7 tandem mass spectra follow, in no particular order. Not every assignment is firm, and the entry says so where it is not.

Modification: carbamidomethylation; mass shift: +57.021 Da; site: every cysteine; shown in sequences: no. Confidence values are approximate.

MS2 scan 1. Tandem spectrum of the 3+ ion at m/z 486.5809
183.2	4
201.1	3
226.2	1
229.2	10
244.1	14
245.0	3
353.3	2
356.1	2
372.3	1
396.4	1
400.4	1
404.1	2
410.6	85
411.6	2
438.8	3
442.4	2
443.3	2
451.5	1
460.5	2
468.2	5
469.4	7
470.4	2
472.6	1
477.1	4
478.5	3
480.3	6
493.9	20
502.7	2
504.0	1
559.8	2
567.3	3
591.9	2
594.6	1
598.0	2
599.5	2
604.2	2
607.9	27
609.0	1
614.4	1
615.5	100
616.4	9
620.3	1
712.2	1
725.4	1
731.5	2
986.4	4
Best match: KDS[+79.9663]SSTGRVVTLK, 80%
Peaks accounted for: b4-18 480.3, b5-18 567.3, b5-98(2+) or b2 244.1

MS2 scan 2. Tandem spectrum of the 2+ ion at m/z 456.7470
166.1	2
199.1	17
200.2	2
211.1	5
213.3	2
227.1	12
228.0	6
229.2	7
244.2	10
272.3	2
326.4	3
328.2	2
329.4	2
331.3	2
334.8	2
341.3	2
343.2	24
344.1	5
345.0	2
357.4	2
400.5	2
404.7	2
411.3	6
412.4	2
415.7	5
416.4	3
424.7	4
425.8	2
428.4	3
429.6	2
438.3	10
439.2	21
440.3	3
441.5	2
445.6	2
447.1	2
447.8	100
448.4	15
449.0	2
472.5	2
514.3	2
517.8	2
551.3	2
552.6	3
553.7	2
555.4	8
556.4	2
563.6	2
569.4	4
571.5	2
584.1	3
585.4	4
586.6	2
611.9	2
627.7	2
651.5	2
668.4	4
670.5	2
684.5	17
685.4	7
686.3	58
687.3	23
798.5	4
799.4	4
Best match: LLTM[+15.9949]GSFK, 50%
Peaks accounted for: y4 438.3, y6 686.3, y7 799.4, b2 227.1, b3 328.2, y6-18 668.4, a2 199.1, precursor-18(2+) 447.8, y6 13C 687.3

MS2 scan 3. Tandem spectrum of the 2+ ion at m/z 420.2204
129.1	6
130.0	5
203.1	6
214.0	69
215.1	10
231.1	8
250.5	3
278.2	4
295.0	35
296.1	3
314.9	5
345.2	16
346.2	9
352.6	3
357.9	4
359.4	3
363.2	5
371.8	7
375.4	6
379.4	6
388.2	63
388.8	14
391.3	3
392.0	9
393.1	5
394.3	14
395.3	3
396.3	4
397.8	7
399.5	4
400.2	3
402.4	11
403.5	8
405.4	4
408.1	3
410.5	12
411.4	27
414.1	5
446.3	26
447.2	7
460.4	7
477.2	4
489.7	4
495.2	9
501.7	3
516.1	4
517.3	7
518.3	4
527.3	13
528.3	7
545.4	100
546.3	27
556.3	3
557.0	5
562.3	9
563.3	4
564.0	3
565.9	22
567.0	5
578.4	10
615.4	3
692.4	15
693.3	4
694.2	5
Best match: FM[+15.9949]VTPTK, 85%; or T[+79.9663]IVGITR, 10%
Peaks accounted for (best match): y3 345.2, y4 446.3, y5 545.4, y6 692.4, b2 295.0, b3 394.3, b4 495.2, y2-17 231.1, y5-18 527.3, b4-18 477.2, precursor-18(2+) 411.4, b3 13C 395.3, y4 13C 447.2, y5 13C 546.3

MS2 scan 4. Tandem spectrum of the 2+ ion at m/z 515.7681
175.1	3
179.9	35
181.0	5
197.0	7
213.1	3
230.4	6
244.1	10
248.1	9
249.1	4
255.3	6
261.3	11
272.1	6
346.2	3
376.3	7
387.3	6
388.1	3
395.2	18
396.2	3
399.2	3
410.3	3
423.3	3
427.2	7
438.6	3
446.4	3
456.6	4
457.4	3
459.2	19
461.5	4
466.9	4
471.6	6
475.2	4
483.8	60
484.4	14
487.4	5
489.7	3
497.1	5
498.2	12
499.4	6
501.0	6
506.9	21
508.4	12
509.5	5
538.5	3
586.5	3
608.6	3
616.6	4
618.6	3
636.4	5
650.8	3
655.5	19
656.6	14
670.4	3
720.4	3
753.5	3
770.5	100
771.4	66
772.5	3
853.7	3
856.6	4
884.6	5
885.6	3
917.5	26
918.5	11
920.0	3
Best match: LM[+15.9949]DFLFTK, 90%
Peaks accounted for: y2 248.1, y3 395.2, y4 508.4, y5 655.5, y6 770.5, y7 917.5, y7(2+) 459.2, b2 261.3, b3 376.3, b5 636.4, b7 884.6, y6-17 753.5, precursor-18(2+) 506.9, y3 13C 396.2, y4 13C 509.5, b7 13C 885.6, y7 13C 918.5

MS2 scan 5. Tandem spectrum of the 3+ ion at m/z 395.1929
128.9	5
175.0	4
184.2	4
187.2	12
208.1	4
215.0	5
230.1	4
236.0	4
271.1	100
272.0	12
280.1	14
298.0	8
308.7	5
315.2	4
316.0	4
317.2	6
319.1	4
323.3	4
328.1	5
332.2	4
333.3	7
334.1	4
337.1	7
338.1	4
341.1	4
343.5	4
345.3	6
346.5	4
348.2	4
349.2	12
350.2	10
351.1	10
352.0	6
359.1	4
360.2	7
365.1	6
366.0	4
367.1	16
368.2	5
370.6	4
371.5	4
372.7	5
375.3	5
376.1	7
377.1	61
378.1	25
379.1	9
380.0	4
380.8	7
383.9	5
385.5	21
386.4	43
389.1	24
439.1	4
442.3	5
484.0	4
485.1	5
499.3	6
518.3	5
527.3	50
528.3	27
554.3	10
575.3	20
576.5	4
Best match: PSRTGGAS[+79.9663]GRR selected as M+2, 65%; or PSRT[+79.9663]GGASGRR selected as M+2, 10%; or PS[+79.9663]RTGGASGRR selected as M+2, 5%
Localization is not certain.
Peaks accounted for (best match): y1 175.0, b4 442.3, b8-98(2+) 349.2, b9-98(2+) 377.1

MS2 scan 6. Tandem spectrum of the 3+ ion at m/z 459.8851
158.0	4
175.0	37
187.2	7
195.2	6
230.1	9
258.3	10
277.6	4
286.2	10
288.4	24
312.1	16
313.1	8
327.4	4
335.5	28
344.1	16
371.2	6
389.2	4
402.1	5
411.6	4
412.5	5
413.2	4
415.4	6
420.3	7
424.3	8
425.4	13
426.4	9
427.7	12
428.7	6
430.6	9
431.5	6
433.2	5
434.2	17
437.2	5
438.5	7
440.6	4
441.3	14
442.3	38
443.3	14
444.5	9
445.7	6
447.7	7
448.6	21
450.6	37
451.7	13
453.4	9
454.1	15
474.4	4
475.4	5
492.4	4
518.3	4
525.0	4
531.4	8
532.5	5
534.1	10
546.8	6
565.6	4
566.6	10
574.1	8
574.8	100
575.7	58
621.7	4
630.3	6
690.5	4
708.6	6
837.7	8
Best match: none found

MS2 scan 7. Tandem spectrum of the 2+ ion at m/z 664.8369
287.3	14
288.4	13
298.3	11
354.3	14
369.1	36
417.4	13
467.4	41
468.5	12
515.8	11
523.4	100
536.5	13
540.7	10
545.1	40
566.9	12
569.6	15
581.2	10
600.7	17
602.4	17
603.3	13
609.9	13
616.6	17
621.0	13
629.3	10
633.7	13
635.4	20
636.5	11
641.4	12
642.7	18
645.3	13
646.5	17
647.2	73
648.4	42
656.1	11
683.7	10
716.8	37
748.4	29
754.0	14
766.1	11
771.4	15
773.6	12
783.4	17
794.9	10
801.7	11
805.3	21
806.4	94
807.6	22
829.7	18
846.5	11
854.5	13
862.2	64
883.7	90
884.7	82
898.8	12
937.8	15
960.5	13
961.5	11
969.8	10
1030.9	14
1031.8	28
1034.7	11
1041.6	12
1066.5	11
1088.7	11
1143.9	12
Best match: AS[+79.9663]EPGLFTVGLR selected as M+2, 75%
Peaks accounted for: y5 545.1, y7 805.3, y8 862.2

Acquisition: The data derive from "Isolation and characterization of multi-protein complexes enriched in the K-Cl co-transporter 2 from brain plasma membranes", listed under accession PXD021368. Organism(s): Mus musculus. Instrument = LTQ Orbitrap Velos. MS2 resolution: low (0.5 m/z tolerance).